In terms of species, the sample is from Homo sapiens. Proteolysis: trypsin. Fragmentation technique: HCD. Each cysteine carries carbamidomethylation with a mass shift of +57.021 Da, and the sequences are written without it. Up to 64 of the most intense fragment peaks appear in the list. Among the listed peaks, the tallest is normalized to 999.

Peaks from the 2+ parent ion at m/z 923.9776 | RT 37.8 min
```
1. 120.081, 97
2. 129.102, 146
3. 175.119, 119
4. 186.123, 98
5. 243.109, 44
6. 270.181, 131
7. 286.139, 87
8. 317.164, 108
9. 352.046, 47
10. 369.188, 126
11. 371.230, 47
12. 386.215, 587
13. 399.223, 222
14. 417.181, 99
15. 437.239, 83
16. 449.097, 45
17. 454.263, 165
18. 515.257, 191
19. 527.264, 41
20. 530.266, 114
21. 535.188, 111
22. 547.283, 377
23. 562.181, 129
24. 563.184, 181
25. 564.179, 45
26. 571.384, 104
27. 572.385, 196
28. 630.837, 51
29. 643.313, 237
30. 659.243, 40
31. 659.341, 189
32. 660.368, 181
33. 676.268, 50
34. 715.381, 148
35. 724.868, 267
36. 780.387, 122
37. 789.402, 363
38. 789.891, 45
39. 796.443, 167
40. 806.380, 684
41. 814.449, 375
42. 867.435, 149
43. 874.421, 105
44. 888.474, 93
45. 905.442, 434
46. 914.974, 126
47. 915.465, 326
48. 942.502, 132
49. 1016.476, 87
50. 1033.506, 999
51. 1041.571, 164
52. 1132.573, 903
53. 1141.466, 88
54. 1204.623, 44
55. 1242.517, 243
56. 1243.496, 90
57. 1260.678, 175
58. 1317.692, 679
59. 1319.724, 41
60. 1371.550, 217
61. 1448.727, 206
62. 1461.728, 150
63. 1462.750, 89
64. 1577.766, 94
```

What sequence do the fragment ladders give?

With a charge of 2+, the precursor at m/z 923.9776 amounts to 1845.941 Da as a neutral molecule.

y series from the C-terminal end, starting value H2O + H+ (19.018):
y1 175.119: +156.101 = R
y3 386.215: +211.096 = a mass that would fit N + P
y4 515.257: +129.042 = E
y5 643.313: +128.056 = Q
y6 806.380: +163.067 = Y
y7 905.442: +99.062 = V
y8 1033.506: +128.064 = Q
y9 1132.573: +99.067 = V
y10 1260.678: +128.105 = K
y11 1317.692: +57.014 = G
y12 1448.727: +131.035 = M
y13 1577.766: +129.039 = E
MH+ - last y ion: 269.18 = a mass that would fit L/I + R

b ladder, starting at 1.007 for a proton, read from the N-terminus:
b? 270.181: +269.174 = a mass that would fit L/I + R
b? 399.223: +129.042 = E
b? 530.266: +131.043 = M
b? 715.381: +185.115 = a mass that would fit G + K
b? 814.449: +99.068 = V
b? 942.502: +128.053 = Q
b? 1041.571: +99.069 = V
b? 1204.623: +163.052 = Y
b? 1461.728: +257.105 = a mass that would fit A + W, or E + Q
Gap from the last b ion to MH+ - H2O: 367.21 = a gap, not read here

Combined: (269.174 Da)EMGKVQVYQE(211.096 Da)R. These steps give only the mass of each gap.

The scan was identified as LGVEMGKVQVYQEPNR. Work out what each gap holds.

LGV accounts for the 269.174 gap (calc. 269.174).
PN accounts for the 211.096 gap (calc. 211.096).
Whole peptide: calculated 1845.941 Da, measured 1845.941.

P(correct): 99%
Fragment matches: y1 = 175.119, int GK = 186.123, b3 = 270.181, int GVE = 286.139, int MGK = 317.164, y3-NH3 = 369.188, a4 = 371.230, y3 = 386.215, b4 = 399.223, int GVEM = 417.181, y4 = 515.257, b5 = 530.266, y10(2+) = 630.837, y5 = 643.313, y11(2+) = 659.341, b7 = 715.381, y12(2+) = 724.868, y13-H2O(2+) = 780.387, b8-H2O = 796.443, y6 = 806.380, b8 = 814.449, y15(2+) = 867.435, y7 = 905.442, precursor-H2O(2+) = 914.974, precursor-NH3(2+) = 915.465, b9 = 942.502, y8-NH3 = 1016.476, y8 = 1033.506, b10 = 1041.571, y9 = 1132.573, b11 = 1204.623, y10 = 1260.678, y11 = 1317.692, y12 = 1448.727, b13 = 1461.728, y13 = 1577.766